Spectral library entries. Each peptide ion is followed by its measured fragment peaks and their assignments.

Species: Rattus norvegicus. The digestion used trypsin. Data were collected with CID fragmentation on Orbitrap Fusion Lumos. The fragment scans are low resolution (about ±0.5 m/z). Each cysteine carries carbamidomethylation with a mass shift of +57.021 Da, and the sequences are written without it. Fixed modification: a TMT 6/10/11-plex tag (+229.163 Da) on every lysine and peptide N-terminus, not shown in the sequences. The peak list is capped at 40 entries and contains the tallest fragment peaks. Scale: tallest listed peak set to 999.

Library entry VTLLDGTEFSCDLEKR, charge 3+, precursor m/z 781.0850
376.22 177
387.84 297 y4(2+)
626.72 166
642.38 223 y8(2+)
653.48 428
707.19 179 y9(2+)
748.43 212 y10-H2O(2+)
749.56 269
750.89 240
760.40 330
761.32 254
763.44 239
765.38 325
766.53 306
768.35 215
769.44 252
770.68 206
771.48 571 b5
772.44 317 b5 M+1
774.11 190
775.28 218
786.18 184 y11(2+)
810.76 199
816.33 172
827.89 203
843.49 212 y12(2+)
859.94 394
883.20 271
909.53 999
948.50 278
956.71 165 y14(2+)
959.19 351
989.32 208
1007.26 575 y15(2+)
1056.70 194
1058.67 163 b8
1083.95 218 b15(2+)
1092.41 298
1093.06 526
1093.72 489
Conf.: almost certain

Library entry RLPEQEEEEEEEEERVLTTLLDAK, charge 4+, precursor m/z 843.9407
376.29 120 y1
447.32 443 y2
562.36 363 y3
620.93 77 b8(2+)
675.41 255 y4
680.07 79 y10(2+)
685.46 117 b9(2+)
744.69 266 y11(2+)
750.08 171 b10(2+)
757.41 87
795.15 181 b17(3+)
809.14 85 y12(2+)
814.53 202 b11(2+)
822.83 127
826.42 152
828.58 105
829.24 82
833.20 92
835.18 140
850.81 199
856.73 490
862.73 198 b19(3+)
879.05 119 b12(2+)
889.51 82 y6
890.78 100
894.43 423
900.39 258 b20(3+)
937.98 263 y14(2+) or b21(3+)
938.58 115
943.73 268 b13(2+)
976.51 999 b22(3+)
991.66 91
999.99 98
1002.89 92 y15(2+)
1008.19 99 b14(2+)
1057.08 95
1072.98 207
1192.38 119 b17(2+)
1284.42 204 b19-H2O(2+)
1349.93 190 b20(2+)
Conf.: almost certain